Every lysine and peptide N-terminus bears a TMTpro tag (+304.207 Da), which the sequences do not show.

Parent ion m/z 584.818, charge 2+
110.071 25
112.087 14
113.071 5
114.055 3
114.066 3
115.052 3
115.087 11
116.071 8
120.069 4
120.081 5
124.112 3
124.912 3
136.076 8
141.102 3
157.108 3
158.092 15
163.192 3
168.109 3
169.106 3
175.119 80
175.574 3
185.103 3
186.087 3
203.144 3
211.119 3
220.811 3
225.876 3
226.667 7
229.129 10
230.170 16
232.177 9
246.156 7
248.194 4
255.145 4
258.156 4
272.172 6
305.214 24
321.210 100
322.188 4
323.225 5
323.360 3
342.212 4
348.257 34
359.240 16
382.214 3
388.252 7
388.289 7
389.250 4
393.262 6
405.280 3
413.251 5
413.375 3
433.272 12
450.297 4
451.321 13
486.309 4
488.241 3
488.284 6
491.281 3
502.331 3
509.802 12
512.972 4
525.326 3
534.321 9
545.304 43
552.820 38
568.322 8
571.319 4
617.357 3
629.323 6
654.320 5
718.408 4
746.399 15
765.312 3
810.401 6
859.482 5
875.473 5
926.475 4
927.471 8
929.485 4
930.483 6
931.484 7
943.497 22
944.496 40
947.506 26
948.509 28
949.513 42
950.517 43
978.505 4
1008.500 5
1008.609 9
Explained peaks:
175.119: y1 +R
246.156: y2 +A
359.240: y3 +L
488.284: y4 +E
433.272: b1 +Q
534.321: b2 +T
810.401: b4 +M[+15.9949]E
157.108: y1-H2O
158.092: y1-NH3
229.129: y2-NH3
342.212: y3-NH3
571.319: y5-CH4SO
617.357: b3-CH4SO
746.399: b4-CH4SO
859.482: b5-CH4SO
405.280: a1
552.820: p-CH4SO^2+
112.087: imm R-NH3
305.214: intact tag
Candidate peptides: {"QTM[+15.9949]ELAR": 0.99}
Monoisotopic mass: 1167.6242 Da
Intensity explained: 28%
Bond coverage: 6 of 6
Taxon: Homo sapiens
Measured neutral mass: 1167.621 Da

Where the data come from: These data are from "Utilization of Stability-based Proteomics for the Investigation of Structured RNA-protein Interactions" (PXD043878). The sample derives from Homo sapiens. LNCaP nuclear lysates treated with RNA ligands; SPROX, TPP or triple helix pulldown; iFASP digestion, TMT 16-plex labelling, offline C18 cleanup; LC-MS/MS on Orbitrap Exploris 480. Sample conditions: strain: LNCaP; material: nuclear lysate. Proteolysis: trypsin. Acquisition details: instrument Orbitrap Exploris 480, fragmentation HCD.